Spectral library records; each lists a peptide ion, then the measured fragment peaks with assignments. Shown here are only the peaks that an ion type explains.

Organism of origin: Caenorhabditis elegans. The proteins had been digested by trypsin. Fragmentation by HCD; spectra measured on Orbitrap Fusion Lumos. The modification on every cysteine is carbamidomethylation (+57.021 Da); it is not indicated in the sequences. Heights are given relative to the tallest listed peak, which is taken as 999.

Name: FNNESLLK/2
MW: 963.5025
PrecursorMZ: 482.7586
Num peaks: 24
120.0810 999 imm(F)
129.1026 86 y1-H2O
130.0864 88 y1-NH3
147.1132 176 y1
201.1244 43 SL internal
229.0938 35 NN internal
234.1244 65 a2
242.1883 30 y2-H2O
244.0939 84 NE internal
245.0934 176 b2-NH3
260.1981 220 y2
262.1198 245 b2
330.1698 26 ESL internal
358.1356 36 NNE internal
373.2828 82 y3
444.2135 59 NESL internal
460.3158 240 y4
571.3428 60 y5-H2O
589.3588 128 y5
685.3898 31 y6-H2O
686.3759 89 y6-NH3
703.4014 619 y6
800.4179 308 y7-NH3
817.4453 615 y7
Match probability: 0.99

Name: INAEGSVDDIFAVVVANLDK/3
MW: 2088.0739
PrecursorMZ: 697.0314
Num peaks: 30
120.0811 486 imm(F)
147.1127 59 y1
171.1505 88 VV-CO internal
191.1193 79 FA-CO internal
199.1453 110 VV internal
219.1143 107 FA internal
228.1353 223 b2
262.1416 172 y2
270.1830 75 AVV internal
299.1733 395 b3
318.1824 72 FAV internal
344.1471 64 DDI internal
375.2274 94 y3
428.2171 103 b4
489.2693 372 y4
554.2625 59 b6-H2O
560.3076 639 y5
659.3769 907 y6
671.3332 85 b7
758.4444 999 y7
857.5128 591 y8
883.3924 136 b9-H2O
884.3730 116 b9-NH3
901.3945 655 b9
928.5508 556 y9
996.4735 169 b10-H2O
1014.4818 465 b10
1075.6226 418 y10
1161.5422 81 b11
1232.5840 137 b12
Match probability: 0.99

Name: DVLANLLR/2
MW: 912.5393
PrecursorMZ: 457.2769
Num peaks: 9
157.1344 91 LA-CO internal
175.1198 159 y1
185.1294 104 LA internal
187.1083 999 a2
215.1036 246 b2
288.2037 201 y2
515.3335 367 y4
586.3705 701 y5
699.4565 954 y6
Match probability: 0.99

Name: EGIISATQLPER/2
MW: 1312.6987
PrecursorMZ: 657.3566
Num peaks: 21
169.0607 45 b2-H2O
175.1189 59 y1
183.1134 29 IS-H2O internal
187.0712 166 b2
201.1232 37 IS internal
272.1610 62 a3
282.1446 39 b3-H2O
300.1557 229 b3
384.1900 59 y3-NH3
385.2458 16 IISA internal
401.2153 194 y3
442.2370 18 y8-H2O²⁺
482.2611 25 b5-H2O
514.2998 89 y4
642.3576 92 y5
743.4061 248 y6
796.4285 21 y7-H2O
814.4431 281 y7
883.4662 83 y8-H2O
901.4761 999 y8
1014.5608 444 y9
Match probability: 0.99

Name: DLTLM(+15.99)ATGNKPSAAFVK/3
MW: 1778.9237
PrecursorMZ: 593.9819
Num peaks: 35
120.0815 59 imm(F)
129.1026 136 y1-H2O
130.0866 43 y1-NH3
147.1131 112 y1
187.1447 248 LT-CO internal
201.1240 999 a2
215.1395 58 LT internal
219.0812 49 M(+15.99)A internal
229.1192 286 b2
246.1825 89 y2
268.1648 43 y5²⁺
312.1573 167 b3-H2O
330.1673 131 b3
360.2104 47 y7²⁺
362.1748 50 TLM(+15.99) internal
393.2516 80 y3
425.2455 55 b4-H2O
560.3160 93 y11²⁺
573.3058 44 PSAAFV internal
586.8279 33 y12-H2O²⁺
595.8351 252 y12²⁺
622.3560 39 y6
637.3541 197 y13-CH4SO²⁺
669.3547 370 y13²⁺
693.8967 118 y14-CH4SO²⁺
719.4128 453 y7
725.8950 194 y14²⁺
744.4194 186 y15-CH4SO²⁺
744.9222 227 y15-CH4SO²⁺ 13C
767.9117 58 y15-NH3²⁺
776.4187 265 y15²⁺
847.4991 64 y8
1018.5744 150 y10
1119.6174 75 y11
1190.6571 111 y12
Match probability: 0.99